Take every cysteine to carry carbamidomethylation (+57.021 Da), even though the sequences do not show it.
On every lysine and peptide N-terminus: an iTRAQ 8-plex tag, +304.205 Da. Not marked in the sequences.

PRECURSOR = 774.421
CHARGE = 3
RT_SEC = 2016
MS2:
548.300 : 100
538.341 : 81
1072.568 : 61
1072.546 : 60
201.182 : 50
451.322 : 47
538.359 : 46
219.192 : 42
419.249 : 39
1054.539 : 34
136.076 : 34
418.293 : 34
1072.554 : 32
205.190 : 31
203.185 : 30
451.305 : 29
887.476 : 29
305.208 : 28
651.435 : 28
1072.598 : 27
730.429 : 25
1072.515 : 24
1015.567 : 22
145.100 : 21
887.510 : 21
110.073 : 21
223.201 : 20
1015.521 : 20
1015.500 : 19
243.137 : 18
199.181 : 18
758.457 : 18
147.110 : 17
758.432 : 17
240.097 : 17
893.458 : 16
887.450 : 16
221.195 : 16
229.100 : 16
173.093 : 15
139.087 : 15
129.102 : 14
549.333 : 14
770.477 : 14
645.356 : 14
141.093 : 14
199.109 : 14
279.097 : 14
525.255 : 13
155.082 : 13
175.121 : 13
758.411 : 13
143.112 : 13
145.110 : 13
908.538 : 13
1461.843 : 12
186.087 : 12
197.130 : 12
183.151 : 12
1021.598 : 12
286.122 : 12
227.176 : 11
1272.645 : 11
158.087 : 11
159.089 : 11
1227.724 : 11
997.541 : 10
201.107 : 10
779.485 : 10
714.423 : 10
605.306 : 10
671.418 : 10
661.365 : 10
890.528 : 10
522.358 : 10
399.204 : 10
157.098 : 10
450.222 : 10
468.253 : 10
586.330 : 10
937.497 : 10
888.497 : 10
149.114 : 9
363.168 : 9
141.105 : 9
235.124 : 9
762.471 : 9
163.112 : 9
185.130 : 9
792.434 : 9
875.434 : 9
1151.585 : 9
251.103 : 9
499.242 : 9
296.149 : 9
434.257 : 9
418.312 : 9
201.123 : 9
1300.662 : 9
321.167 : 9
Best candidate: NEPLEQGPMIEQLSK, confident
Elemental formula: C87[13C]14H169N25[15N]2O32S
Intensity explained: 26%
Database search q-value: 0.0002
Organism: Felis catus
Observed mass: 2320.241 Da
Order not fixed by the main ion series: P8-M9
Fragment ions: 548.300 is b_2; 451.322 is y_1; 538.359 is y_2; 419.249 is b_1; 1054.539 is b_7-H2O; 1072.554 is b_7; 887.476 is b_5; 651.435 is y_3; 1015.521 is b_6; 758.432 is b_4; 645.356 is b_3; 908.538 is y_5; 286.122 is int(GPM); 997.541 is b_6-H2O; 779.485 is y_4; 890.528 is y_5-H2O; 399.204 is int(GPMI); 762.471 is y_4-NH3; 1151.585 is b_8-H2O; 1300.662 is b_9

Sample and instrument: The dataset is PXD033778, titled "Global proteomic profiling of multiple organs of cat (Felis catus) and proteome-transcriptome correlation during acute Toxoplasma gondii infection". The sample derives from Felis catus. The sample: time: 7 days post-infection. The enzyme used for digestion was trypsin. Instrument for these spectra: TripleTOF 5600.